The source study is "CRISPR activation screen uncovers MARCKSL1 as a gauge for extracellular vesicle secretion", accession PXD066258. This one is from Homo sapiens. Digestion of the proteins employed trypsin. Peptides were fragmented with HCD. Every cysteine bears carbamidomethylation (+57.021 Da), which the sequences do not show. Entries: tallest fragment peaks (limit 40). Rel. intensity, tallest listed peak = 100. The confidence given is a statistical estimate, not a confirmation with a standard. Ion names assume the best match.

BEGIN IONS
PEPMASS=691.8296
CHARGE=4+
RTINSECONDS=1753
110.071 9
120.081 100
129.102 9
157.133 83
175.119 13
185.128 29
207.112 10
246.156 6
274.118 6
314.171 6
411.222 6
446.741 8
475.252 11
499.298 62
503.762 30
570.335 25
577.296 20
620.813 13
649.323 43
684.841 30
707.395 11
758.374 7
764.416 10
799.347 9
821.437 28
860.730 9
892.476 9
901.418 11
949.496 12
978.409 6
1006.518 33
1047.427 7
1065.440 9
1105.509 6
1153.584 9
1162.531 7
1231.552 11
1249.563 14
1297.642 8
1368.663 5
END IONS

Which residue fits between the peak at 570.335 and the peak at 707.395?
Here the gap is 137.060, a match for histidine (H) with its residue mass of 137.059.

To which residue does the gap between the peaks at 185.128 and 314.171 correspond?
The spacing comes out at 129.043. That corresponds to glutamate (E), residue mass 129.043.

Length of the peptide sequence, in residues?
A total of 29 residues.

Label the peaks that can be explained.
175.12: y1 +R, 246.16: y2 +A, 499.30: y5 +PGV, 570.34: y6 +A, 707.40: y7 +H, 764.42: y8 +G, 821.44: y9 +G, 411.22: y9²⁺, 892.48: y10 +A, 446.74: y10²⁺, 949.50: y11 +G, 475.25: y11²⁺, 1006.52: y12 +G, 503.76: y12²⁺, 1153.58: y13 +F, 577.30: y13²⁺, 620.81: y14²⁺ +S, 1297.64: y15 +G, 649.32: y15²⁺, 684.84: y16²⁺ +A, 758.37: y17²⁺ +F, 860.73: y27³⁺, 185.13: b2 +AI, 314.17: b3 +E, 901.42: b8, 1105.51: b10 +FG, 1162.53: b11 +G, 1249.56: b12 +S, 1231.55: b12-H2O, 157.13: a2, 110.07: imm(H), 120.08: imm(F)

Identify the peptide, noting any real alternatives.
AIEMERGNFGGSFAGSFGGAGGHAPGVAR, 0.99

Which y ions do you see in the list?
y1, y2, y5, y6, y7, y8, y9, y10, y11, y12, y13, y14, y15, y16, y17 and y27.